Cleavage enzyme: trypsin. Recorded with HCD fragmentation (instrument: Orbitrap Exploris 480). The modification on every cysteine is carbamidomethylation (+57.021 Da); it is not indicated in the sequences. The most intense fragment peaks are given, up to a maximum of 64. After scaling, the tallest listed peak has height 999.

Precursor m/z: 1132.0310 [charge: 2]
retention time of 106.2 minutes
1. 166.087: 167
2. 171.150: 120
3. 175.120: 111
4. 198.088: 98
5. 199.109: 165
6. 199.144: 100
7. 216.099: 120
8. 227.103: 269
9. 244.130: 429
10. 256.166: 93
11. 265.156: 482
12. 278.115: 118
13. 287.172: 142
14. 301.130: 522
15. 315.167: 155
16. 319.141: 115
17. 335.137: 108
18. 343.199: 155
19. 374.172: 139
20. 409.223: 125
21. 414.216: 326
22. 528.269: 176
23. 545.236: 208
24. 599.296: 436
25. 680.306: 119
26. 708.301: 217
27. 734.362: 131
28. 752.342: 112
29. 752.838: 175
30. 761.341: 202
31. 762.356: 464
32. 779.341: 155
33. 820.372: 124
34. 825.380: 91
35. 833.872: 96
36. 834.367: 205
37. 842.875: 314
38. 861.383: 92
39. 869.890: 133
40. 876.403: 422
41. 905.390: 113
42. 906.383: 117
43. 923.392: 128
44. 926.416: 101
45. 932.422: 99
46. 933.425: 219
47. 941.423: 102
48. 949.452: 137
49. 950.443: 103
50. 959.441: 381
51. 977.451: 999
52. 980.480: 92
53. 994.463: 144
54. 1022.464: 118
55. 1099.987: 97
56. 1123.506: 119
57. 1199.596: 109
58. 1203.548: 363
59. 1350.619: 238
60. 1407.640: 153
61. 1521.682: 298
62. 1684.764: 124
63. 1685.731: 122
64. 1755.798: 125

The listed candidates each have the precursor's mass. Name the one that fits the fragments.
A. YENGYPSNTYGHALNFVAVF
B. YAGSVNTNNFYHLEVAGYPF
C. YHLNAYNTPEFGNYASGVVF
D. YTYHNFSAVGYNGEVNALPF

It's C: YHLNAYNTPEFGNYASGVVF.

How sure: 0.99
Fragment annotation: b8 at 977.451, b2 at 301.130, y2 at 265.156, b6 at 762.356, b5 at 599.296, internal SGV at 244.130, b7 at 876.403, b8-H2O at 959.441, b10 at 1203.548, b3 at 414.216, b14^2 at 842.875, b13 at 1521.682, internal PE at 227.103, b11 at 1350.619, internal PEFGNY at 708.301, internal PEFGN at 545.236, b14-NH3^2 at 834.367, b13^2 at 761.341, b13-NH3^2 at 752.838, y1 at 166.087, internal TP at 199.109, internal ASGV at 315.167, internal SGVV at 343.199, b12 at 1407.640, internal PEF at 374.172, a8 at 949.452, b15-NH3^2 at 869.890, a6 at 734.362, b15 at 1755.798, internal NT at 216.099, internal VV-CO at 171.150, internal YN at 278.115, internal FGN at 319.141, b13-H2O^2 at 752.342, internal GNY at 335.137, b17-H2O^2 at 941.423, internal VV at 199.144, internal NT-H2O at 198.088, b14-H2O^2 at 833.872, internal GVV at 256.166